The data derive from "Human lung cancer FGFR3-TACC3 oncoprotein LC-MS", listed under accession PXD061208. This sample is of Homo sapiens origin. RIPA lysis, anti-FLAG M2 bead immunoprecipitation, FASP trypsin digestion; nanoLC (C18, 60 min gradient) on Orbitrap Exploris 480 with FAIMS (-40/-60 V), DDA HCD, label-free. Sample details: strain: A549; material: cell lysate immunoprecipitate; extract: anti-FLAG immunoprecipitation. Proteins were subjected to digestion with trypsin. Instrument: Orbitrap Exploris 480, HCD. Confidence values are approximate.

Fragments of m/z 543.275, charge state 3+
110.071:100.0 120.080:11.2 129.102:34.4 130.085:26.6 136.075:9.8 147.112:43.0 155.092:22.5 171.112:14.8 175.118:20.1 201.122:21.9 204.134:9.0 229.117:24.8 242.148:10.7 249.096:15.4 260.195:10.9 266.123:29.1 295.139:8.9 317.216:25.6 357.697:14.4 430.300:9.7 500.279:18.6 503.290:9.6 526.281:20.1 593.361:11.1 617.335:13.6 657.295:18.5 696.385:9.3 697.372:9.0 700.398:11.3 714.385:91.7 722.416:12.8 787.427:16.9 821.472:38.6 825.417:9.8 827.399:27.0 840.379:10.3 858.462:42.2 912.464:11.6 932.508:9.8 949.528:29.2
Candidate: LGAMSAAPSQPNSQIR, very likely, 90%
Mods: none; Intensity explained: 21%; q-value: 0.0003; Source protein: Death-inducer obliterator 1 (DIDO1, Q9BTC0); Order taken from the database: L1-G2, M4-Q10, S13-I15
Peaks accounted for:
y1 +R: 175.118
y4 +SQI: 503.290
y5 +N: 617.335
y6 +P: 714.385
y6 2+: 357.697
b2 +LG: 171.112
b3 +A: 242.148
y7-NH3: 825.417